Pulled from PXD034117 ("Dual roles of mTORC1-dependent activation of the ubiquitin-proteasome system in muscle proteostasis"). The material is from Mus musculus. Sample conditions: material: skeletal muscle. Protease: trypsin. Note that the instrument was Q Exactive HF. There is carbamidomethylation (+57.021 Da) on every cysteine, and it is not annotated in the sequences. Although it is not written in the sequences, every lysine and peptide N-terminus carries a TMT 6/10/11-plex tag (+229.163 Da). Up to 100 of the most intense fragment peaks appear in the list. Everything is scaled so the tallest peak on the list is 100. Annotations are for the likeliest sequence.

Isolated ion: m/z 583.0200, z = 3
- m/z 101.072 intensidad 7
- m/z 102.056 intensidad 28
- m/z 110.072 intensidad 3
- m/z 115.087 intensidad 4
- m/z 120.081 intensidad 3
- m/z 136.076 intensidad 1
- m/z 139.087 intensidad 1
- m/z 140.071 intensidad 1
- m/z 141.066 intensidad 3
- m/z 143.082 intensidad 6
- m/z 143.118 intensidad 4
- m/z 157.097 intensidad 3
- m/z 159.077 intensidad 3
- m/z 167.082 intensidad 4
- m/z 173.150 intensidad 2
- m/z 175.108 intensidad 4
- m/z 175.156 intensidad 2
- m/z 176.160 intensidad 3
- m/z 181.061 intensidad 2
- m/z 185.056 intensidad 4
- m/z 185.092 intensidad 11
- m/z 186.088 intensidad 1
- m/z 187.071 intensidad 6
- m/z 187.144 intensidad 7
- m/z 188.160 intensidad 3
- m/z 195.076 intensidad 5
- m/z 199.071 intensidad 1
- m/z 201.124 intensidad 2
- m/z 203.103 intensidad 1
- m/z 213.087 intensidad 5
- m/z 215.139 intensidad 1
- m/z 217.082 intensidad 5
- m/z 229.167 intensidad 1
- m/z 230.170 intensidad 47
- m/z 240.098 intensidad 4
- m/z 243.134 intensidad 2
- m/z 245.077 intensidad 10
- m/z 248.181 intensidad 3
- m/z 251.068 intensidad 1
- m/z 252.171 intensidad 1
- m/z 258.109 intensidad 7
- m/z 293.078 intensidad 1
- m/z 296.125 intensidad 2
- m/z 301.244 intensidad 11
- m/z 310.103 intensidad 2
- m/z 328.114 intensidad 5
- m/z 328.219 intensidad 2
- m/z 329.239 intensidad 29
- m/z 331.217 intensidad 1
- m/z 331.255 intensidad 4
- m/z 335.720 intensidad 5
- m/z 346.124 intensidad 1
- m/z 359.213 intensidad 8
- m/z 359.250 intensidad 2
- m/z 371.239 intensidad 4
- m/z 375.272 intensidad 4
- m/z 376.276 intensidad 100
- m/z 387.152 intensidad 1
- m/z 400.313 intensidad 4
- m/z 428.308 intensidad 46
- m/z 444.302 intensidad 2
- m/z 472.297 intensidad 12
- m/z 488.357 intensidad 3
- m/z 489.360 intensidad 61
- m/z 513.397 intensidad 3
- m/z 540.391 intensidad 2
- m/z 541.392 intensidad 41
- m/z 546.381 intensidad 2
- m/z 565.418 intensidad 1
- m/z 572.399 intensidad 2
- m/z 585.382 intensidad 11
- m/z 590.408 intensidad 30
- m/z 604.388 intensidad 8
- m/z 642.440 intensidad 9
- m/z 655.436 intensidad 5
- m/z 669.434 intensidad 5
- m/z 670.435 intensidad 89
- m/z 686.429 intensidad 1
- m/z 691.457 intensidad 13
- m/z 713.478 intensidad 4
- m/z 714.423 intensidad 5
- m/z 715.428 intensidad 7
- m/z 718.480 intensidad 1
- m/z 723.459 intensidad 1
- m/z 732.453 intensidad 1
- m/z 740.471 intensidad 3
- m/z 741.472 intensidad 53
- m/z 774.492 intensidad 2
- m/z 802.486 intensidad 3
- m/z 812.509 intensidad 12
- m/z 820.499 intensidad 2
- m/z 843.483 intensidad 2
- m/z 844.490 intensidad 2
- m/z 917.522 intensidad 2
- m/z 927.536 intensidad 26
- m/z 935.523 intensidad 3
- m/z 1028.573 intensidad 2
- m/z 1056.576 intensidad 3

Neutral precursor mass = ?
That works out to 1746.038 Da: (m/z − 1.00728) × 3.

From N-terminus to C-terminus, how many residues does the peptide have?
It has 12 residues.

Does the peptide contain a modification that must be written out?
No, there is none to report.

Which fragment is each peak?
376.28 y1 +K
489.36 y2 +L
590.41 y3 +T
691.46 y4 +T
820.50 y5 +E
935.52 y6 +D
329.24 b1 +V
428.31 b2 +V
541.39 b3 +L
670.44 b4 +E
741.47 b5 +A
812.51 b6 +A
927.54 b7 +D
1056.58 b8 +E
359.25 y1-NH3
572.40 y3-H2O
802.49 y5-H2O
917.52 y6-H2O
723.46 b5-H2O
301.24 a1
400.31 a2
513.40 a3
642.44 a4
713.48 a5
115.09 int AA-CO
143.08 int AA
159.08 int AD-CO
175.11 int TT-CO
185.09 int TT-H2O
187.07 int AD
187.14 int TL-CO
203.10 int TT
215.14 int TL
217.08 int DE-CO
243.13 int LE
245.08 int DE
258.11 int AAD
328.11 int DET-H2O
346.12 int DET
387.15 int EAAD
102.06 imm(E)
230.17 cleaved tag

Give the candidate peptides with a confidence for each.
VVLEAADETTLK
Posterior probability: 90%

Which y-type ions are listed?
y1, y2, y3, y4, y5 and y6.

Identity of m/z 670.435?
m/z 670.435, ion b4, the first 4 residues (VVLE), charge 1+.

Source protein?
Putative peptidyl-tRNA hydrolase PTRHD1 (Ptrhd1, D3Z4S3), residues 81 to 92.